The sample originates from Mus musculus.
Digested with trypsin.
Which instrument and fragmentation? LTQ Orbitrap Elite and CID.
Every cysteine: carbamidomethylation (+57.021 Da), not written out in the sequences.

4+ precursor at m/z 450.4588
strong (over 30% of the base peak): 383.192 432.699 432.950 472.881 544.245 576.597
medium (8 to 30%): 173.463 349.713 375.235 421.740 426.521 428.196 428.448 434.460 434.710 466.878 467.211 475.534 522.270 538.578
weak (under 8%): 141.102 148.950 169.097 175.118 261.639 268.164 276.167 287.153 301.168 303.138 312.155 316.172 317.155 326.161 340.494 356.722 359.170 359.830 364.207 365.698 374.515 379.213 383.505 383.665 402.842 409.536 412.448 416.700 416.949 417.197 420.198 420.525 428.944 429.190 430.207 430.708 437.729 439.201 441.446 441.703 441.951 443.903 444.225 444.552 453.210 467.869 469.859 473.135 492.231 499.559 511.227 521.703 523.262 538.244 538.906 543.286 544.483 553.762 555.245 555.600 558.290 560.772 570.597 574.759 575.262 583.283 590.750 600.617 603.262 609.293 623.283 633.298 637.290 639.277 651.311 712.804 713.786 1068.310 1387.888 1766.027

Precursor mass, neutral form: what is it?
Neutral mass: 1797.806 Da; formula: (m/z − 1.00728) × 4.

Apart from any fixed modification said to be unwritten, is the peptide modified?
Yes. Reportable: oxidation on M12.

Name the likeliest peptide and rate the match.
APVDNRDHNEEM(+15.99)VTR 0.99

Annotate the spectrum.
mz,ion
432.699,y14^4
432.950,y14^4 13C
472.881,y11^3
544.245,y13^3
576.597,y14^3
383.192,b4
434.460,prec-CH4SO^4
475.534,b12^3
426.521,b11^3
434.710,prec-CH4SO^4 13C
375.235,y3
522.270,y4
276.167,y2
511.227,y12^3
639.277,b11^2
383.505,b10^3
312.155,int(PVD)
169.097,b2
261.639,y4^2
633.298,y5-H2O
651.311,y5
575.262,b10^2 13C
574.759,b10^2
712.804,b12^2
141.102,a2
317.155,y5-H2O^2
340.494,b9^3
175.118,y1
268.164,b3
326.161,y5^2
453.210,b8^2